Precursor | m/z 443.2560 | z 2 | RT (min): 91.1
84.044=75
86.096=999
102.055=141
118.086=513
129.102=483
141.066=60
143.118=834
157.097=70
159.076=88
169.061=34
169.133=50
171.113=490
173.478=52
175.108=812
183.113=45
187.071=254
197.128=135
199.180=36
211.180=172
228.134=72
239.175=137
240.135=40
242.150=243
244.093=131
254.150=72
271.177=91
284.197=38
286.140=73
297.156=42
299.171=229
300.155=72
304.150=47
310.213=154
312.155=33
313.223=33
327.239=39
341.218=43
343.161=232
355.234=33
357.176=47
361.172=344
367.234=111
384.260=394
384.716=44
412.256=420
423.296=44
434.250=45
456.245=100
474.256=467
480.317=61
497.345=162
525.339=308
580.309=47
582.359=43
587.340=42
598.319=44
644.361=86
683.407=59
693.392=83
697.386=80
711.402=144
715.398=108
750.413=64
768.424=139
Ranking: {"GLAGLLGEGV": "confident, 99%"}
Precursor error: +0.8 ppm | Explained intensity: 81% | Source protein: 26S proteasome non-ATPase regulatory subunit 13 (PSMD13, Q9UNM6) | Species: Homo sapiens | Neutral mass: 884.497 Da
Assignments: L/I immonium at 86.096; a2 at 143.118; y2 at 175.108; y1 at 118.086; b2 at 171.113; y5 at 474.256; b5 at 412.256; a5 at 384.260; y4 at 361.172; b6 at 525.339; int GE at 187.071; b3 at 242.150; y4-H2O at 343.161; b4 at 299.171; a6 at 497.345; b8 at 711.402; E immonium at 102.055; b9 at 768.424; int GEG at 244.093; y8 at 715.398; y5-H2O at 456.245; a4 at 271.177; int GE-CO at 159.076; y7 at 644.361; b8-H2O at 693.392; y8-H2O at 697.386; E-H2O immonium at 84.044; y3-H2O at 286.140; int LGE at 300.155; y2-H2O at 157.097; b9-H2O at 750.413; a8 at 683.407; int LGEG at 357.176; y3 at 304.150; p-H2O++ at 434.250; int GLLG at 341.218; b7 at 582.359; y6 at 587.340; int GLL at 284.197; int GE-H2O at 169.061; int LAGL at 355.234

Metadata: Biological source: Homo sapiens. Sample details: run type: fraction series; strain: SK-N-MC expressing HLA-A*02:01; material: cells; health: Ewing sarcoma; treatment: interferon gamma; dose: 100 IU/mL; time: 24 h; extract: HLA class I peptides (bb7.2 immunoprecipitation); fraction: 7. Undigested sample; no protease applied. Instrument: Orbitrap Fusion; fragmentation: HCD.